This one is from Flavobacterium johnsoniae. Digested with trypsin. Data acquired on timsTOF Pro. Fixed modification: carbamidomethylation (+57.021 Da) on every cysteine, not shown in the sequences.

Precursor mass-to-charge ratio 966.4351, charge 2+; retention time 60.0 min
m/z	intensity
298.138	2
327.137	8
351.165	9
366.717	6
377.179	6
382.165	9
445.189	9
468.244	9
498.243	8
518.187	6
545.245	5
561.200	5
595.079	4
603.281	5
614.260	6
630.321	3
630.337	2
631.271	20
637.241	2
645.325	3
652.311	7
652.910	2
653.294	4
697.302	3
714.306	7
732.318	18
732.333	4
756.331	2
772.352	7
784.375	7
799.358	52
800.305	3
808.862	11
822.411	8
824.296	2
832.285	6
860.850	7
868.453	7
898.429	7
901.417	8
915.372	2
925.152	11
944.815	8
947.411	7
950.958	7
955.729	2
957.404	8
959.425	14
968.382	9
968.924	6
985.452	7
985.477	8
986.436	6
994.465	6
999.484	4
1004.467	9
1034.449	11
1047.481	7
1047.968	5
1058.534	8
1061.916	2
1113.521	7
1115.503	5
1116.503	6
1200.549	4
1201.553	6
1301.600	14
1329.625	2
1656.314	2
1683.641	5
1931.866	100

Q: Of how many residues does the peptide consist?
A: 17 residues.

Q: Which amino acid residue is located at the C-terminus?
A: Arginine [R].

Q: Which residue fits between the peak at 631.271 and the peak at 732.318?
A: The gap amounts to 101.047; the matching residue is threonine (T) at residue mass 101.048.

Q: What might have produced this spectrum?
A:
* ISDEWTSQSVFSSTSN[Deamidated]R: strong

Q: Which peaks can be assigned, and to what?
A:
298.14  b3-H2O
377.18  y3
445.19  b4
518.19  internal-SDEW
603.28  a5
631.27  b5
714.31  b6-H2O
732.32  b6
799.36  y7
808.86  y14 2+
898.43  y8
947.41  b8
985.45  y9
1034.45  b9
1113.52  y10
1115.50  b10-H2O
1116.50  b10-NH3
1200.55  y11
1301.60  y12
1931.87  prec

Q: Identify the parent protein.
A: Iron complex outermembrane recepter protein (SAMN05444388_11291, A0A1M5TY00), residues 386 to 402.

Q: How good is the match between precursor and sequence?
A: Theoretical m/z = 966.4345, thus error = +0.6 ppm.

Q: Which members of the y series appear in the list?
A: y3, y7, y8, y9, y10, y11, y12 and y14.